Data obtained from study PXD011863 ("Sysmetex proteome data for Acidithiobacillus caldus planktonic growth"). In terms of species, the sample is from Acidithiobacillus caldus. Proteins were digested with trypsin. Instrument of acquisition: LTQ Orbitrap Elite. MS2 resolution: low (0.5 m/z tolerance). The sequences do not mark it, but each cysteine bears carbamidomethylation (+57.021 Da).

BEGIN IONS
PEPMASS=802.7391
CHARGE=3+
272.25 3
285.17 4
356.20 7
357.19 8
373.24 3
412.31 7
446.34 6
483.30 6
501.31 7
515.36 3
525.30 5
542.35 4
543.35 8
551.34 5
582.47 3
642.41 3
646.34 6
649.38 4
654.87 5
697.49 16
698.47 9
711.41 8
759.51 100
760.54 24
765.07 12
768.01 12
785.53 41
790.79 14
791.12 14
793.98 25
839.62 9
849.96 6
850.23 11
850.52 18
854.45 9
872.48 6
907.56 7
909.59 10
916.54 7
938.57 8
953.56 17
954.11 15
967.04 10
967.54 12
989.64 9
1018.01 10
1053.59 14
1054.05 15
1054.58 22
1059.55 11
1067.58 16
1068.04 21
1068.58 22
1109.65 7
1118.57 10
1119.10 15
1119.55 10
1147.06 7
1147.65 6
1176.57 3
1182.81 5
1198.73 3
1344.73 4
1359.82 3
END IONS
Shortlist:
* EIQTGEFAREFILENQAGTPR, probability 0.90
Molecular formula: C105H164N30O35
Monoisotopic mass: 2405.1975 Da
Error: -0.9 ppm
Cleavages seen: 6 of 20
Species: Acidithiobacillus caldus
Precursor neutral mass: 2405.195 Da
Peak annotations: 1068.04: b19^2+; 953.56: b16^2+; 768.01: b13^2+; 967.54: y9-H2O; 854.45: y8-H2O; 711.41: b12^2+; 356.20: y3-NH3; 412.31: y4-H2O; 501.31: y5; 483.30: y5-H2O; 872.48: y8; 654.87: b11^2+; 373.24: y3; 272.25: y2